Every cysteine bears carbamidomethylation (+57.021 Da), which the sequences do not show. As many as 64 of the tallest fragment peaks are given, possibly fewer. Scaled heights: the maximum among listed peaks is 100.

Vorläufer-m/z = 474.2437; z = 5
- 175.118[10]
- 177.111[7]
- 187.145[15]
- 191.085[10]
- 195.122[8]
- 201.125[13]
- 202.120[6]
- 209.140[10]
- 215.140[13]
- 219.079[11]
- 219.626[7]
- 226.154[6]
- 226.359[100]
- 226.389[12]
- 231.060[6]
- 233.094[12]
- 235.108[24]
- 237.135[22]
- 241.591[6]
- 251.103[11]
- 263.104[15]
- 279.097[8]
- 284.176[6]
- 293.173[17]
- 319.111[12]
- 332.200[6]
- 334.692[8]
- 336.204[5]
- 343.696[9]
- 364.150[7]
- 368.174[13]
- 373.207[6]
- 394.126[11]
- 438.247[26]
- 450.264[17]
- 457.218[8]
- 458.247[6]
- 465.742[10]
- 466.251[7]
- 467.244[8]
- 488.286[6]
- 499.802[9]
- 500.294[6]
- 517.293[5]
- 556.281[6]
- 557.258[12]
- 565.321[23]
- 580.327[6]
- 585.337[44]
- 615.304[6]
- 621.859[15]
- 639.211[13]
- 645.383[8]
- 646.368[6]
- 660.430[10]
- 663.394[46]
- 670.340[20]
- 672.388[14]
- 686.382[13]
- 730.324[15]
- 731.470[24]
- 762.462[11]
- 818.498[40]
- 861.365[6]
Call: YDDLKEEMTLMVHVPKPGHK
Confidence: high
Other contenders: none
PTMs: none
Calculated monoisotopic mass: 2366.1763 Da
Precursor error: +2.5 ppm
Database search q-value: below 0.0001
Taxon: Homo sapiens
Neutral mass: 2366.182 Da
Order taken from the database: Y1-D2, L4-M8, P15-K16, P17-G18, H19-K20
Ions assigned: 284.176 [y2+], 438.247 [y4+], 219.626 [y4++], 663.394 [y6+], 332.200 [y6++], 762.462 [y7+], 450.264 [y8++], 499.802 [y9++], 565.321 [y10++], 621.859 [y11++], 672.388 [y12++], 279.097 [b2+], 394.126 [b3+], 646.368 [y6-NH3+], 251.103 [a2+], 336.204 [VHV internal], 368.174 [MVH internal], 467.244 [MVHV internal]
Apparently also in the isolation window: DFTPAELR, 2+, precursor 474.74. Ions: 175.118 [y1+], 263.104 [b2+], 364.150 [b3+], 488.286 [y4+], 585.337 [y5+], 686.382 [y6+]

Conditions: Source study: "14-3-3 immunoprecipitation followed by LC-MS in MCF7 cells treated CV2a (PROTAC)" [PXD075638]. The sample under study is from Homo sapiens. Conditions of this sample: strain: MCF7; material: cells; extract: pan-14-3-3 immunoprecipitation. Enzyme: trypsin. Instrument used: Orbitrap Exploris 480. Fragmentation used: HCD.